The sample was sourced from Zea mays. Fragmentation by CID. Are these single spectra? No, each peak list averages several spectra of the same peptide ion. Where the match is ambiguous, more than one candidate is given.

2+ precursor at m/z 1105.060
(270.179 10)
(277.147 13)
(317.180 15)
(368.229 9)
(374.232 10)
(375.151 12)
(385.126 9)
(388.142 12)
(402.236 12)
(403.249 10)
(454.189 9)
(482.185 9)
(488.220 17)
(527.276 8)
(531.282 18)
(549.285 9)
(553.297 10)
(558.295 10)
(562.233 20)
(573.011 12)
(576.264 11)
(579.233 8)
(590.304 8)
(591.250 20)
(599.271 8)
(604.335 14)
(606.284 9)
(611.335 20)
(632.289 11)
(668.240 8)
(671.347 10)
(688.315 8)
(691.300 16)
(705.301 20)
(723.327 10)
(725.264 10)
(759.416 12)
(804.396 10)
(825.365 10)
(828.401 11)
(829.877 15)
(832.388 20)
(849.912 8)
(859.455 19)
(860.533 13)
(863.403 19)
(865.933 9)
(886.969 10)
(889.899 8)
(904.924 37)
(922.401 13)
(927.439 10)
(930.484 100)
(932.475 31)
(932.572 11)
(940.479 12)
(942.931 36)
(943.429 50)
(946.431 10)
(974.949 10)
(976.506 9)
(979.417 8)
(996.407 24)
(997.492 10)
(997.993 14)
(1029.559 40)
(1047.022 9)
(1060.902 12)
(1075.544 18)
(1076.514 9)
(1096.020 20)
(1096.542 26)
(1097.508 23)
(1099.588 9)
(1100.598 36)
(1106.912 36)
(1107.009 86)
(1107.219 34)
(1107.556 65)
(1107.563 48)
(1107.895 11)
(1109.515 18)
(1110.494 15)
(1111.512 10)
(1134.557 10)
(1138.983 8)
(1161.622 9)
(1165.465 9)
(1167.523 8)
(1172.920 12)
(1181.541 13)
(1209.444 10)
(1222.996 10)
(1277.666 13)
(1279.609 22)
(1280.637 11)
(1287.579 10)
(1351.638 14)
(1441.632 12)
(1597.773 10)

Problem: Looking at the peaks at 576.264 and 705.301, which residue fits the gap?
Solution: A gap of 129.037 fits glutamate (E), residue mass 129.043.

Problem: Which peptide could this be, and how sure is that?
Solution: FIGEEEQYLAVATNLEQVR (confidence 99%)

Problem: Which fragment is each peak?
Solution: y3+ at 402.236; y4+ at 531.282; b5+ at 576.264; b6+ at 705.301; y7+ at 859.455; y8+ at 930.484; y17++ at 974.949; b8-NH3+ at 979.417; b8+ at 996.407; y9+ at 1029.559; precursor-H2O++ at 1096.020; precursor-NH3++ at 1096.542; y10+ at 1100.598; b9+ at 1109.515; b11+ at 1279.609

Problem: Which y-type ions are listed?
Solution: y3, y4, y7, y8, y9, y10 and y17.

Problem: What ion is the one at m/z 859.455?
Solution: m/z 859.455 is identified as y7+, representing the last 7 residues (TNLEQVR), charge 1+.

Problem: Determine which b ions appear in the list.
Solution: b5, b6, b8, b9 and b11.